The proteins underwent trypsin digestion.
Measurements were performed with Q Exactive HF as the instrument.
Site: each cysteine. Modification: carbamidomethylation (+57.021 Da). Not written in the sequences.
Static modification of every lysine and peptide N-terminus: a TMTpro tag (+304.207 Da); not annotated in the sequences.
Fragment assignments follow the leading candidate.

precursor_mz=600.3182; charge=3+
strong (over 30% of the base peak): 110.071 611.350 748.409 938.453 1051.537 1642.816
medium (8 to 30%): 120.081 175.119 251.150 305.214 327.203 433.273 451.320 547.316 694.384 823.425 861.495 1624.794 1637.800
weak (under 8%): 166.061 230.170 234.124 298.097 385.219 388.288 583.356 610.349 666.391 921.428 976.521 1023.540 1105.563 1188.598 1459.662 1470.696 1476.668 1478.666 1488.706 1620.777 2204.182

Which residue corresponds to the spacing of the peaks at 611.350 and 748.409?
A gap of 137.059 fits histidine (H), residue mass 137.059.

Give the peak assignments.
[(451.320, "y1+ +K"), (611.350, "y2+ +C"), (748.409, "y3+ +H"), (861.495, "y4+ +L"), (976.521, "y5+ +D"), (1105.563, "y6+ +E"), (433.273, "b1+ +Q"), (547.316, "b2+ +N"), (694.384, "b3+ +F"), (823.425, "b4+ +E"), (938.453, "b5+ +D"), (1051.537, "b6+ +L"), (1188.598, "b7+ +H"), (921.428, "b5-NH3+"), (666.391, "a3+"), (1023.540, "a6+"), (251.150, "internal-LH"), (298.097, "internal-HC"), (110.071, "imm(H)"), (120.081, "imm(F)"), (305.214, "whole tag")]

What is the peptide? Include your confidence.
{"QNFEDLHCK": "99%"}